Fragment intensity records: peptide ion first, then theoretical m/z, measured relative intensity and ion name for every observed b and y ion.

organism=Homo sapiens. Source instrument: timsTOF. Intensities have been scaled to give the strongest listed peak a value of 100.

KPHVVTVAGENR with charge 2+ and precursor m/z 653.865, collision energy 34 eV
[226.155, 12] (b2)
[289.162, 38] (y2)
[363.214, 21] (b3)
[418.204, 22] (y3)
[462.282, 30] (b4)
[475.226, 46] (y4)
[546.263, 34] (y5)
[561.351, 55] (b5)
[645.331, 29] (y6)
[662.398, 60] (b6)
[746.379, 72] (y7)
[761.467, 17] (b7)
[832.504, 6] (b8)
[845.448, 100] (y8)
[944.516, 45] (y9)
[1018.568, 25] (b10)
[1081.575, 24] (y10)
[1178.628, 38] (y11)

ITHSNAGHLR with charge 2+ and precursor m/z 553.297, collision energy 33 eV
[352.198, 18] (b3)
[425.262, 29] (y3)
[482.283, 31] (y4)
[553.320, 12] (y5)
[667.363, 38] (y6)
[681.331, 20] (b7)
[754.395, 100] (y7)
[818.390, 12] (b8)
[891.454, 3] (y8)
[931.474, 26] (b9)
[992.502, 24] (y9)

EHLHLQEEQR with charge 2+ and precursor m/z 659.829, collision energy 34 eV
[432.220, 100] (y3)
[517.252, 71] (b4)
[561.263, 69] (y4)
[689.321, 71] (y5)
[758.394, 48] (b6)
[802.405, 27] (y6)
[939.464, 49] (y7)
[1052.548, 70] (y8)

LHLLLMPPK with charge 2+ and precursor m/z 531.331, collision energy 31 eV
[251.150, 62] (b2)
[341.218, 100] (y3)
[364.234, 80] (b3)
[477.318, 22] (b4)
[698.427, 30] (y6)
[811.511, 61] (y7)
[915.548, 43] (b8)
[948.570, 27] (y8)

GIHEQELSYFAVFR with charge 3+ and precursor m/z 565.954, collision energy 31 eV
[437.214, 83] (b4)
[492.293, 63] (y4)
[639.361, 100] (y5)
[694.315, 53] (b6)
[802.425, 71] (y6)
[1057.495, 92] (b9)

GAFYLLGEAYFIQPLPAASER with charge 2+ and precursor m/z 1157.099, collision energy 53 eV
[391.194, 69] (y3)
[439.198, 63] (b4)
[462.231, 69] (y4)
[533.268, 52] (y5)
[552.282, 100] (b5)
[630.321, 78] (y6)
[665.366, 67] (b6)
[722.387, 9] (b7)
[743.405, 40] (y7)
[840.457, 75] (y8)
[851.430, 70] (b8)
[922.467, 9] (b9)
[968.516, 43] (y9)
[1081.600, 68] (y10)
[1228.668, 24] (y11)
[1232.599, 62] (b11)
[1391.732, 55] (y12)
[1473.741, 19] (b13)
[1648.833, 52] (y15)

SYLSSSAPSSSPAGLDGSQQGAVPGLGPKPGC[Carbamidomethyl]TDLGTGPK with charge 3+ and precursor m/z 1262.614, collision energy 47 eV
[451.219, 55] (b4)
[696.320, 100] (b7)
[826.427, 40] (y17++)
[967.437, 39] (b10)
[1054.469, 44] (b11)
[1222.559, 23] (b13)
[1545.762, 44] (y33++)

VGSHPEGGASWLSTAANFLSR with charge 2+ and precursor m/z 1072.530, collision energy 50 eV
[375.235, 42] (y3)
[381.188, 88] (b4)
[478.241, 95] (b5)
[607.283, 88] (b6)
[778.421, 26] (y7)
[966.500, 59] (y9)
[1079.584, 53] (y10)
[1352.696, 100] (y12)

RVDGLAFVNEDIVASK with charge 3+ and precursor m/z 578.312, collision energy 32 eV
[305.182, 19] (y3)
[371.204, 30] (b3)
[404.250, 33] (y4)
[428.225, 31] (b4)
[517.334, 28] (y5)
[541.309, 40] (b5)
[612.346, 100] (b6)
[632.361, 31] (y6)
[759.415, 50] (b7)
[761.404, 40] (y7)
[858.483, 13] (b8)
[875.447, 33] (y8)
[972.526, 24] (b9)
[974.515, 15] (y9)

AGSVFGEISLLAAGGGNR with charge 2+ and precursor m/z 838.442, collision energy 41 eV
[315.166, 36] (b4)
[460.226, 51] (y5)
[715.385, 33] (y8)
[761.383, 66] (b8)
[848.415, 100] (b9)
[961.499, 48] (b10)